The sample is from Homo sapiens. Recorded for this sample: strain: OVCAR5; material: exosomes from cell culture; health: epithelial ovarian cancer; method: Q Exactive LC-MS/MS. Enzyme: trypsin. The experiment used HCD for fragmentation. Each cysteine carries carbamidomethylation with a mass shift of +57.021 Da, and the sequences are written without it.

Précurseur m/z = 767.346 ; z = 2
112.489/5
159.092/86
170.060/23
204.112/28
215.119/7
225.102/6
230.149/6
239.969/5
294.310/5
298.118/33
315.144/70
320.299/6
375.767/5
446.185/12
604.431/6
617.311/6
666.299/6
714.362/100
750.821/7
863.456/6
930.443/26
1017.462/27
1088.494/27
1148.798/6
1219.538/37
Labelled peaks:
617.311 y5
714.362 y6 +P
930.443 y8 +SE
1017.462 y9 +S
1088.494 y10 +A
1219.538 y11 +M
315.144 b2 +WQ
446.185 b3 +M
298.118 b2-NH3
159.092 imm. W
Peptide: WQMASSEPPCVNK (99%)
Modifications: only the fixed ones
Molecular formula: C65H100N18O21S2
Monoisotopic mass: 1532.6752 Da
Precursor neutral mass: 1532.677 Da
Order not fixed by the main ion series: W1-Q2, S6-E7, P9-K13